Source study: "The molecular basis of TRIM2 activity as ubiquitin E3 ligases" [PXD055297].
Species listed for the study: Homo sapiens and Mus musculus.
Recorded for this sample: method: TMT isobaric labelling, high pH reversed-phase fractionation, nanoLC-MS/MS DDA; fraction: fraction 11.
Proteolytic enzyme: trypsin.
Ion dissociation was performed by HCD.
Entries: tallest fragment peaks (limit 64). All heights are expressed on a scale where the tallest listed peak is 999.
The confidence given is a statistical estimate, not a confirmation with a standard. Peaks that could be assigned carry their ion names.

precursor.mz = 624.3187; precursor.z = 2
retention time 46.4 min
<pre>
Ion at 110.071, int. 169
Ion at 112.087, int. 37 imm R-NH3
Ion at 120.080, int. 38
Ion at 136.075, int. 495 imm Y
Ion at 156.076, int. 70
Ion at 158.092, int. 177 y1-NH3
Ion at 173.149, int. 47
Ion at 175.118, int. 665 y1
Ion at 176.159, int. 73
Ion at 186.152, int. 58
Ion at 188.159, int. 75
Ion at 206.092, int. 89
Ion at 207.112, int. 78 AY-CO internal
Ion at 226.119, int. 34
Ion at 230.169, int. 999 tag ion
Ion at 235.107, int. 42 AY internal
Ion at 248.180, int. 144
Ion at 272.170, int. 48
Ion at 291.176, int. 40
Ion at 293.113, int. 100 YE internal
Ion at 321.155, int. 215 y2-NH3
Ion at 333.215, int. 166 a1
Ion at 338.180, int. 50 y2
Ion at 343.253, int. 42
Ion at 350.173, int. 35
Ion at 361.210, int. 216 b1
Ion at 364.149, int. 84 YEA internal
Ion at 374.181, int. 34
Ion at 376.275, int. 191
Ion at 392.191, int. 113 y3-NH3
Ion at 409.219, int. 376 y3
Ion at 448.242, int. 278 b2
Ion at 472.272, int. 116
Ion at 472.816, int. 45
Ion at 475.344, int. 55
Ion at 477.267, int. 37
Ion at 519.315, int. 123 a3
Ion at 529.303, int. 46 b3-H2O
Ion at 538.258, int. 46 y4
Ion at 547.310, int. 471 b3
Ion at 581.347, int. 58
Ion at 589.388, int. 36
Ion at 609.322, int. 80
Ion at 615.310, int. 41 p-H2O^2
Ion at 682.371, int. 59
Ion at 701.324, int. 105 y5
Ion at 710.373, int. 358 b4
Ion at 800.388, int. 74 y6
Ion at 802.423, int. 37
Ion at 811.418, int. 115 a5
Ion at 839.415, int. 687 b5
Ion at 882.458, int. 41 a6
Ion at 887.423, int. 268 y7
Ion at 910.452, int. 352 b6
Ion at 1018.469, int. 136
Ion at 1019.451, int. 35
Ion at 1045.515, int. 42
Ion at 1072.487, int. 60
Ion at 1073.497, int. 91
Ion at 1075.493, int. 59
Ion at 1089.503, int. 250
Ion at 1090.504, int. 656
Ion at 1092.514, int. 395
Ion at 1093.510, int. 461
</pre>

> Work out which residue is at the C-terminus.
R (arginine).

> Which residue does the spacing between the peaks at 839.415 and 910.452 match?
The separation is 71.037, consistent with alanine (A) at residue mass 71.037.

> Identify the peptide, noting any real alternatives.
(tmt)-MSVYEAYR
Match confidence: 99%

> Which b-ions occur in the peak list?
b1, b2, b3, b4, b5 and b6.